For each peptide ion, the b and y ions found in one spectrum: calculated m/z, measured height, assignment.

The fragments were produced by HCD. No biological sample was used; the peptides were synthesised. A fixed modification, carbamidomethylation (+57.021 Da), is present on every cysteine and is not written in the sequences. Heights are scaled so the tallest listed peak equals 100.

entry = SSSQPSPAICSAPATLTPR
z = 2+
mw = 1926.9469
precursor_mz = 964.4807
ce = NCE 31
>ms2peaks
    1073.541[100] "y10"
    1354.715[94] "y13"
    1538.800[89] "y15"
    755.441[78] "y7"
    677.861[62] "y13 2+"
    769.903[40] "y15 2+"
    913.510[37] "y9"
    1186.625[36] "y11"
    175.071[28] "b2"
    1441.747[22] "y14"
    272.172[21] "y2"
    826.478[19] "y8"
    373.219[18] "y3"
    390.162[13] "b4"
    1257.662[12] "y12"
    587.351[9] "y5"
    486.303[7] "y4"
    574.247[6] "b6"
    721.377[5] "y14 2+"
    175.119[4] "y1"
    487.215[4] "b5"
    742.337[4] "b8"
    855.421[4] "b9"
    593.816[3] "y11 2+"
    658.388[3] "y6"
    262.103[2] "b3"
    537.274[2] "y10 2+"
    671.299[2] "b7"
    1173.521[2] "b12"
    833.933[1] "y16 2+"

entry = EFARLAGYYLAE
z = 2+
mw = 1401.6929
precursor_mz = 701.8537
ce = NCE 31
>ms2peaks
    1071.526[100] "b9"
    219.098[66] "y2"
    908.462[63] "b8"
    1184.610[41] "b10"
    148.060[35] "y1"
    536.267[14] "b9 2+"
    454.735[13] "b8 2+"
    688.378[10] "b6"
    745.399[9] "b7"
    1255.647[9] "b11"
    332.182[8] "y3"
    495.245[4] "y4"
    504.257[4] "b4"
    617.341[3] "b5"
    1126.589[3] "y10"
    277.118[2] "b2"
    592.809[2] "b10 2+"
    1055.552[2] "y9"

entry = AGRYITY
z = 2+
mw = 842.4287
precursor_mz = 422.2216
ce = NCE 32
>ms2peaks
    182.081[100] "y1"
    561.314[48] "b5"
    448.230[34] "b4"
    285.167[31] "b3"
    662.362[30] "b6"
    283.129[26] "y2"
    772.399[8] "y6"
    331.685[5] "b6 2+"
    129.066[3] "b2"
    715.377[2] "y5"

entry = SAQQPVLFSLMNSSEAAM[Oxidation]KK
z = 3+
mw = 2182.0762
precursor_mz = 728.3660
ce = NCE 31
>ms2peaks
    884.952[100] "y16 2+"
    287.135[36] "b3"
    981.467[36] "y9"
    159.076[35] "b2"
    786.892[31] "y14 2+"
    1112.507[30] "y10"
    147.113[29] "y1"
    1312.624[28] "y12"
    730.350[23] "y13 2+"
    867.424[23] "y8"
    415.194[18] "b4"
    1225.592[17] "y11"
    780.392[16] "y7"
    1459.692[16] "y13"
    564.317[14] "y5"
    422.243[12] "y3"
    656.815[12] "y12 2+"
    1048.529[12] "y19 2+"
    493.280[10] "y4"
    836.426[10] "y15 2+"
    693.360[9] "y6"
    948.982[9] "y17 2+"
    556.757[8] "y10 2+"
    275.208[7] "y2"
    434.216[6] "y8 2+"
    724.399[6] "b7"
    1572.776[6] "y14"
    613.299[4] "y11 2+"
    1013.011[4] "y18 2+"

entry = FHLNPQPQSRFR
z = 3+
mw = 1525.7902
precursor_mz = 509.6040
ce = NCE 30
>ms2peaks
    621.839[100] "y10 2+"
    285.135[43] "b2"
    565.297[41] "y9 2+"
    508.275[33] "y8 2+"
    398.219[9] "b3"
    790.432[5] "y6"
    690.368[4] "y11 2+"
    175.119[3] "y1"
    395.720[3] "y6 2+"
    512.262[3] "b4"
    459.749[2] "y7 2+"
    1015.543[2] "y8"

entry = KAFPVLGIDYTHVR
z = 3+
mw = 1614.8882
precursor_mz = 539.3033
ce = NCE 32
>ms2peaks
    790.384[100] "y6"
    960.490[64] "y8"
    675.357[56] "y5"
    543.329[54] "b5"
    713.434[54] "b7"
    512.294[48] "y4"
    635.351[39] "y11 2+"
    1073.574[35] "y9"
    411.246[34] "y3"
    347.208[21] "b3"
    537.291[21] "y9 2+"
    395.696[20] "y6 2+"
    338.182[16] "y5 2+"
    941.545[16] "b9"
    175.119[14] "y1"
    480.749[14] "y8 2+"
    274.187[13] "y2"
    656.413[13] "b6"
    903.468[13] "y7"
    444.261[12] "b4"
    708.885[12] "y12 2+"
    256.651[10] "y4 2+"
    452.238[9] "y7 2+"
    206.127[8] "y3 2+"
    200.139[7] "b2"
    1172.642[7] "y10"
    328.710[4] "b6 2+"
    357.221[4] "b7 2+"
    586.825[4] "y10 2+"
    826.519[4] "b8"
    1269.695[3] "y11"
    222.634[2] "b4 2+"
    272.168[2] "b5 2+"
    744.404[2] "y13 2+"
    1104.609[2] "b10"
    1205.656[1] "b11"

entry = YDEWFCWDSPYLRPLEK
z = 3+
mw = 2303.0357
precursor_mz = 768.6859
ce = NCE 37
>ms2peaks
    279.098[100] "b2"
    1015.594[76] "y8"
    1102.625[65] "y9"
    1217.652[45] "y10"
    408.140[38] "b3"
    642.393[26] "y5"
    486.292[25] "y4"
    1403.732[25] "y11"
    508.300[17] "y8 2+"
    755.477[17] "y6"
    918.541[15] "y7"
    147.113[13] "y1"
    551.816[12] "y9 2+"
    782.385[12] "y12 2+"
    1563.762[12] "y12"
    276.155[10] "y2"
    594.219[8] "b4"
    702.370[5] "y11 2+"
    855.919[5] "y13 2+"
    609.330[4] "y10 2+"
    1710.831[4] "y13"
    389.239[2] "y3"
    459.774[2] "y7 2+"
    741.288[2] "b5"

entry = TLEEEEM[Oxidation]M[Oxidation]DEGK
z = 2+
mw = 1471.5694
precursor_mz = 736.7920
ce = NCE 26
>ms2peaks
    215.139[100] "b2"
    1258.445[91] "y10"
    1129.402[59] "y9"
    344.182[33] "b3"
    871.317[31] "y7"
    1000.360[31] "y8"
    742.275[28] "y6"
    629.726[26] "y10 2+"
    204.134[22] "y2"
    473.224[14] "b4"
    333.177[13] "y3"
    595.239[13] "y5"
    686.268[13] "y11 2+"
    448.204[12] "y4"
    147.113[9] "y1"
    602.267[8] "b5"
    500.684[7] "y8 2+"
    1269.450[7] "b10"
    565.205[6] "y9 2+"

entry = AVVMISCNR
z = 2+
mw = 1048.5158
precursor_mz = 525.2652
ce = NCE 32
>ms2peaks
    780.349[100] "y6"
    649.309[97] "y5"
    536.225[78] "y4"
    171.113[64] "b2"
    879.418[63] "y7"
    270.181[49] "b3"
    449.193[10] "y3"
    401.222[9] "b4"
    175.119[7] "y1"
    325.158[4] "y5 2+"
    390.678[4] "y6 2+"
    289.162[3] "y2"
    440.212[1] "y7 2+"
    514.306[1] "b5"

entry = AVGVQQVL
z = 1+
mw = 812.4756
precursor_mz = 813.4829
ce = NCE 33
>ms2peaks
    228.134[100] "b3"
    327.203[73] "b4"
    583.320[42] "b6"
    455.261[33] "b5"
    171.113[23] "b2"
    682.388[21] "b7"
    231.170[12] "y2"
    132.102[9] "y1"
    359.229[7] "y3"
    487.287[7] "y4"

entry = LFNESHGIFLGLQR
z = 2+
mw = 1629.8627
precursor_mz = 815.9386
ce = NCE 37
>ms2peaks
    903.541[100] "y8"
    733.436[46] "y6"
    1040.600[36] "y9"
    1127.632[30] "y10"
    175.119[24] "y1"
    473.283[24] "y4"
    261.160[21] "b2"
    846.520[21] "y7"
    586.367[19] "y5"
    520.804[16] "y9 2+"
    1370.718[13] "y12"
    375.203[12] "b3"
    785.358[11] "b7"
    1256.675[10] "y11"
    303.178[7] "y2"
    898.442[6] "b8"
    416.262[4] "y3"
    564.320[4] "y10 2+"
    685.862[4] "y12 2+"
    504.245[3] "b4"
    728.336[3] "b6"
    759.397[3] "y13 2+"
    1045.510[3] "b9"
    628.841[2] "y11 2+"
    591.277[1] "b5"
    1215.616[1] "b11"